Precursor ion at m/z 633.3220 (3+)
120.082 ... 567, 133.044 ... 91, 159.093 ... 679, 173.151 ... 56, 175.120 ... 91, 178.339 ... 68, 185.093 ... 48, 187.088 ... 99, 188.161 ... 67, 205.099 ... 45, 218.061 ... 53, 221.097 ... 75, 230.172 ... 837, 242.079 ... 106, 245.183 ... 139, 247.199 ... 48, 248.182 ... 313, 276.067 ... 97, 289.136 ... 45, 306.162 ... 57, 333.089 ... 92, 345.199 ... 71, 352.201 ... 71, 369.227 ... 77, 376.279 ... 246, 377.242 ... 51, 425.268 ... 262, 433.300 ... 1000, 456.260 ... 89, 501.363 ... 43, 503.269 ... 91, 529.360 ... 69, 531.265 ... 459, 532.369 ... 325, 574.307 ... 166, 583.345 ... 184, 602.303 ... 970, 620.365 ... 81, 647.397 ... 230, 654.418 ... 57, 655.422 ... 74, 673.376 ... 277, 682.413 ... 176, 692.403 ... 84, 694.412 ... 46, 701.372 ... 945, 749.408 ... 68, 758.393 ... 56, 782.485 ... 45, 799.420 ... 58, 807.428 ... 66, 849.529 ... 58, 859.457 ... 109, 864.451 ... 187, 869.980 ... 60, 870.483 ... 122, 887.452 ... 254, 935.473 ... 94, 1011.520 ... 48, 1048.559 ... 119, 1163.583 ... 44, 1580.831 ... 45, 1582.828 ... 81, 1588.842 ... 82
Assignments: 120.082 [F immonium], 133.044 [C(cam) immonium], 159.093 [W immonium], 205.099 [FG internal], 218.061 [GC(+57.02) internal], 230.172 [whole tag], 276.067 [C(+57.02)D internal], 333.089 [GC(+57.02)D internal], 345.199 [b1], 376.279 [y1], 433.300 [y2], 503.269 [a3], 531.265 [b3], 532.369 [y3], 574.307 [a4], 602.303 [b4], 647.397 [y4], 673.376 [a5], 701.372 [b5], 807.428 [y5], 859.457 [a6], 864.451 [y6], 887.452 [b6], 1011.520 [y7]
Ranked matches:
* (+229.16)-DGEAVWFGC(+57.02)DVGK(+229.16) (confidence 99%)
Calculated mass: 1896.9446 Da | Precursor error: -0.2 ppm | Backbone bonds with an ion: 11 of 12 | Neutral mass: 1896.944 Da | Residues whose order the peaks leave open: G2-E3

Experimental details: The study covers Homo sapiens and Rattus norvegicus. Protease used: trypsin. Instrument: Orbitrap Fusion Lumos; fragmentation: HCD.